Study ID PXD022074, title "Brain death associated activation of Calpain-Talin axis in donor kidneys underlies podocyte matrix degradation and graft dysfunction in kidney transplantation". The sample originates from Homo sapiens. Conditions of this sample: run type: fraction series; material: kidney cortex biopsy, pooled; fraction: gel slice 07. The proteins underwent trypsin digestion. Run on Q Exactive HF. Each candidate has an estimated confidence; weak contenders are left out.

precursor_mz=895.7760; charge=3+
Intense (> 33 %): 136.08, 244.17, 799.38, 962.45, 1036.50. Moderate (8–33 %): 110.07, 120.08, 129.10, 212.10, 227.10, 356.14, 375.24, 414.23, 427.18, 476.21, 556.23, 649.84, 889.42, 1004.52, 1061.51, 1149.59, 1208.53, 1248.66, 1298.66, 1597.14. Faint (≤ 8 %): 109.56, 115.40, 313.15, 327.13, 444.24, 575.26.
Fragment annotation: 244.17: y2 +PK, 444.24: y4 +AE, 799.38: y7 +PEE, 962.45: y8 +Y, 1061.51: y9 +V, 1208.53: y10 +M[+15.9949], 414.23: b4, 889.42: b8, 1036.50: b9 +F, 1149.59: b10 +I, 1248.66: b11 +V, 129.10: y1-H2O, 212.10: int(PN), 227.10: int(PE), 313.15: int(PNT), 327.13: int(DPN), 356.14: int(PEE), 427.18: int(PEEA), 476.21: int(PNTY), 120.08: F immonium, 136.08: Y immonium
Peptide call: LGKDPNTYFIVGTAM[+15.9949]VYPEEAEPK (90%)
Chemical formula: C122H185N27O39S
Mass error: +0.7 ppm
Share of listed intensity explained: 83%
Bonds covered: 11 of 23
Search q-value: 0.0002
Protein's organism: Homo sapiens
Order taken from the database: L1-D4, P5-Y8, G12-A14, P18-E20, A21-E22, P23-K24